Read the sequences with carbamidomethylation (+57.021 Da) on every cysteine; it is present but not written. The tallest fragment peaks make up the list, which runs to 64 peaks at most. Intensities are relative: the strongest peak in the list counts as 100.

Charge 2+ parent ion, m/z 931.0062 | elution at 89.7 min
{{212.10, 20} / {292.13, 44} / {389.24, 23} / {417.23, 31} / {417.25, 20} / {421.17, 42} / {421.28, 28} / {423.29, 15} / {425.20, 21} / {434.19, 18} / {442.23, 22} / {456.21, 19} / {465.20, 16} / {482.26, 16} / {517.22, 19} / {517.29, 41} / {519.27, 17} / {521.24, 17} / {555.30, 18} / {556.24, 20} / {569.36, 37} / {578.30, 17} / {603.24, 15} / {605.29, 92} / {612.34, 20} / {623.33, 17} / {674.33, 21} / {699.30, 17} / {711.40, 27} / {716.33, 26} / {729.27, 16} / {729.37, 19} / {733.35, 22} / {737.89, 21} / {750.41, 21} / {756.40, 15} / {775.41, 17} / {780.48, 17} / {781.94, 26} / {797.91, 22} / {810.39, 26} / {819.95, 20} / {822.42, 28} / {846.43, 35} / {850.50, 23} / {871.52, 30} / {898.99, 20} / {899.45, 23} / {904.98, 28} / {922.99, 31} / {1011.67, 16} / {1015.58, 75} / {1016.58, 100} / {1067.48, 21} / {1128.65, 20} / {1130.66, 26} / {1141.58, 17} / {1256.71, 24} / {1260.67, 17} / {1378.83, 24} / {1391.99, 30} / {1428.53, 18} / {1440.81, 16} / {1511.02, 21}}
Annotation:
292.13: b2+
389.24: y3+
421.17: b3+
517.29: y4+
605.29: b5+
733.35: b6+
846.43: b7+
871.52: y7+
1015.58: y9+
1128.65: y10+
1256.71: y11+
Sequences that fit:
#1 YQEALQLGSQLLQELK (prob. 99%)
Modifications: none; Elemental formula: C83H137N21O27; Explained intensity: 27%; Cleavages seen: 8 of 15; Order not fixed by the main ion series: Y1-Q2, A4-L5, G8-S9, Q10-L12, E14-K16

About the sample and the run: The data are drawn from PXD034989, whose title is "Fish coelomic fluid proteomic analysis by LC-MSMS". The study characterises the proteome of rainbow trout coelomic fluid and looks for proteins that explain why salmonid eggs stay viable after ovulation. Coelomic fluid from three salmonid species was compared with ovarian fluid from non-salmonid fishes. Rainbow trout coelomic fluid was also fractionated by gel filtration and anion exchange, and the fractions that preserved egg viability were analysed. The peptides come from proteins digested with trypsin. Note that the instrument was timsTOF Pro.